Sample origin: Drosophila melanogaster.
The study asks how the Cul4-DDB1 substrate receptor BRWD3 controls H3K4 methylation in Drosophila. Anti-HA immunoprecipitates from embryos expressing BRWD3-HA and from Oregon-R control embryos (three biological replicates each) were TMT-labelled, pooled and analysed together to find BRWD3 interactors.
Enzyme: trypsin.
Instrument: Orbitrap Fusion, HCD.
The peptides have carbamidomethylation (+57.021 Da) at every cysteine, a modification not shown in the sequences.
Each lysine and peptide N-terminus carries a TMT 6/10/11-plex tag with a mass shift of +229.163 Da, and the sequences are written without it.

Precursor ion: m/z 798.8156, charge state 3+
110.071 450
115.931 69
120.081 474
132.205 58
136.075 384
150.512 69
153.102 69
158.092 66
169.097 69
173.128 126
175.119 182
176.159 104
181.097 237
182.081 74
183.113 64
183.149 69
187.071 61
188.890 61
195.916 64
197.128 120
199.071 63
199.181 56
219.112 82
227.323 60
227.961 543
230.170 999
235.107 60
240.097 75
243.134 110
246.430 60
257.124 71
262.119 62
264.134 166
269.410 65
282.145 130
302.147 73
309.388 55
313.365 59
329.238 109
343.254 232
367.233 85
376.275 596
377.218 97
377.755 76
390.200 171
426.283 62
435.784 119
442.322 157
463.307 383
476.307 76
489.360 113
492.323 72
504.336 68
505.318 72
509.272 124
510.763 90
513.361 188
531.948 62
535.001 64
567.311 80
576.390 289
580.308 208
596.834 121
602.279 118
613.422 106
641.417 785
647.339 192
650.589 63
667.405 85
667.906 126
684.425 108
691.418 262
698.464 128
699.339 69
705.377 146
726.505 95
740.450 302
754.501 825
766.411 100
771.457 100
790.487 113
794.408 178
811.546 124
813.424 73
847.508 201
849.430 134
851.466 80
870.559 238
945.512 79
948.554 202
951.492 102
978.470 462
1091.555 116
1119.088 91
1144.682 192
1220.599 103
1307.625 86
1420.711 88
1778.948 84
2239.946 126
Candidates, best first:
1. LVAQLPPSINALTGVDLSK - 0.99
Molecular formula: C103[13C]8H190N24[15N]2O31 | Calculated monoisotopic mass: 2393.4299 Da | Bonds covered: 12 of 18 | Protein: Flotillin-2 (Flo2, O61492) | Species: Drosophila melanogaster
Explained peaks:
mz,ion
230.170,whole tag
754.501,b5
641.417,b4
376.275,y1
463.307,y2
576.390,y3
691.418,y4
343.254,b1
580.308,int PPSINA
948.554,y7
847.508,y6
513.361,b3
264.134,int PPS-H2O
442.322,b2
282.145,int PPS
509.272,int PPSIN
790.487,y5
613.422,a4
726.505,a5